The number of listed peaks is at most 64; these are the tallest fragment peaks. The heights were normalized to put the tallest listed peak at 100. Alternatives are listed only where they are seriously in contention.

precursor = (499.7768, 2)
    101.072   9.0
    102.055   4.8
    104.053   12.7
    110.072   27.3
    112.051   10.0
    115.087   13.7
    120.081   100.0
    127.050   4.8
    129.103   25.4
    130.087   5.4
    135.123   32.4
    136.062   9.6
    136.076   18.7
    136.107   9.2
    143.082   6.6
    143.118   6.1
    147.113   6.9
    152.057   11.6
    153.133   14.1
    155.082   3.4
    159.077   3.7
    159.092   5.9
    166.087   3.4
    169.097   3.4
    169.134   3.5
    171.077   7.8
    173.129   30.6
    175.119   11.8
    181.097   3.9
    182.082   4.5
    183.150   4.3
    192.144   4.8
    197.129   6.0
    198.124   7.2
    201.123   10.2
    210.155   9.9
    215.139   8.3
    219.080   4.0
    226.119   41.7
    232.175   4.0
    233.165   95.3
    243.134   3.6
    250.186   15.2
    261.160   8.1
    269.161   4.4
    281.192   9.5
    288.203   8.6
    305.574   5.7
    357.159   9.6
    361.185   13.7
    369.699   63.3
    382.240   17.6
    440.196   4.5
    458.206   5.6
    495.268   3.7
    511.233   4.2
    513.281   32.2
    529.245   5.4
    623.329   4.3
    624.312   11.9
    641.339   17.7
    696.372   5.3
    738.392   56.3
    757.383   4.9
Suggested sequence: FIPQMTAGK(+6)
Confidence: 99%
Mods: a heavy SILAC label on K9
Molecular formula: C39[13C]6H73N11O12S
Precursor mass error: +2.8 ppm
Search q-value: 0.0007
Order not shown by the fragments: F1-I2
Labelled peaks:
| m/z | ion |
|---|---|
| 120.081 | imm. F |
| 233.165 | a2 |
| 369.699 | y7^2+ |
| 738.392 | y7 |
| 226.119 | int. PQ |
| 135.123 | y1-18 |
| 513.281 | y5 |
| 641.339 | y6 |
| 382.240 | y4 |
| 153.133 | y1 |
| 361.185 | y7-17^2+ |
| 104.053 | imm. M |
| 624.312 | y6-17 |
| 210.155 | y2 |
| 357.159 | int. PQM |
| 281.192 | y3 |
| 136.107 | y1-17 |
| 101.072 | imm. Q |
| 261.160 | b2 |
| 198.124 | int. PQ-28 |
| 458.206 | int. PQMT |
| 529.245 | int. PQMTA |
| 192.144 | y2-18 |
| 623.329 | y6-18 |
| 495.268 | y5-18 |

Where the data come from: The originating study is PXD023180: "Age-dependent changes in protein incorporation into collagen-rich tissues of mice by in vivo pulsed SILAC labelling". Sample organism: Mus musculus. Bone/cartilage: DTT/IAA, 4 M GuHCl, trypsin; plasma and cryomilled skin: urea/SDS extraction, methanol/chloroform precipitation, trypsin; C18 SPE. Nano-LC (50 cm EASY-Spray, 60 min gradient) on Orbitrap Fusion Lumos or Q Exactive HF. Peptides were produced with trypsin as the protease. The experiment used HCD for fragmentation.